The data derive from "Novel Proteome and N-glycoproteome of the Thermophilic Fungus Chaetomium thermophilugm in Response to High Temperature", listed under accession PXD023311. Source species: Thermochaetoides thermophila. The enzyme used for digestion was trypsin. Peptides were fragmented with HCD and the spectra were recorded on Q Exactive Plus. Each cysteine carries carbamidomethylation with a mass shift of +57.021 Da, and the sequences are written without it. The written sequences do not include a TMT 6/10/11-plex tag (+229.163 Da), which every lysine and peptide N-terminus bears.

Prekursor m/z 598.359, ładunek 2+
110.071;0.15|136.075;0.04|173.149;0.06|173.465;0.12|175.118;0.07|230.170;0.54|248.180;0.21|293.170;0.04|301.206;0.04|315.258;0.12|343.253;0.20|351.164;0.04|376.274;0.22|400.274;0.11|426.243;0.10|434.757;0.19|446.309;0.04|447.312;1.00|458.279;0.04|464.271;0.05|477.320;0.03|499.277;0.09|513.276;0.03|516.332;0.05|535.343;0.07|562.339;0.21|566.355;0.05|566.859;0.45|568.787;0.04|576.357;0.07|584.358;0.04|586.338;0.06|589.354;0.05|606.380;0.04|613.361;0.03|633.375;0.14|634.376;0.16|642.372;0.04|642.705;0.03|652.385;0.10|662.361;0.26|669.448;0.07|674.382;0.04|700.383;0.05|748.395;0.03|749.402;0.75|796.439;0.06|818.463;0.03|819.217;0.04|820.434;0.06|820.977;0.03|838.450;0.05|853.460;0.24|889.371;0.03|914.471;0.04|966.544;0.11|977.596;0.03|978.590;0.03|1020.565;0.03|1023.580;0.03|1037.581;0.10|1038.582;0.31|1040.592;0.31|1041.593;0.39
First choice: LGYAN(+0.98)AK
Certainty: 99%
Close rivals: none
Molecular formula: C49[13C]8H92N10[15N]2O15
Monoisotopic mass: 1194.7014 Da
Share of listed intensity explained: 48%
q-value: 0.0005
Observed mass: 1194.703 Da
Explained peaks: 447.312 (y_2+), 749.402 (b_5+), 230.170 (tag ion), 853.460 (y_6+), 376.274 (y_1+), 562.339 (y_3+), 343.253 (b_1+), 634.376 (b_4+), 633.375 (y_4+), 315.258 (a_1+), 400.274 (b_2+), 535.343 (a_3+), 820.434 (b_6+), 796.439 (y_5+), 589.354 (parent-H2O++), 606.380 (a_4+), 136.075 (immonium Y)